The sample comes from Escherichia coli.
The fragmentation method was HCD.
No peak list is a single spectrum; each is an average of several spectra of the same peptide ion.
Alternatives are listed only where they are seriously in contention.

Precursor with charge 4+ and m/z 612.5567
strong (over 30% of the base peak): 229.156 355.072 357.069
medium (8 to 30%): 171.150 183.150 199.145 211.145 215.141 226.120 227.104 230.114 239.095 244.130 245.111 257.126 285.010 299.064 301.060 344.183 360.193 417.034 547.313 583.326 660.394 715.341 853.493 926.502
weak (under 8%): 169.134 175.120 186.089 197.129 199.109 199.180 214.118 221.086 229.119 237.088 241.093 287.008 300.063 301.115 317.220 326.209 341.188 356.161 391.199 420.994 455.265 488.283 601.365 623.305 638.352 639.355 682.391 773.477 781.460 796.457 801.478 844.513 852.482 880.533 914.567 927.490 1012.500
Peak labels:
ion	m/z
y1	175.120
y4	488.283
y5	601.365
b6	715.341
y7	801.478
y8	914.567
Call: RENLSDWDTDSDVLSLLDVVR (very likely)
PTMs: none | Calculated monoisotopic mass: 2446.1976 Da | Bond coverage: 6 of 20 | Protein match: NAD-dependent malic enzyme (maeA, P26616) | Location: 359-379 | Species: Escherichia coli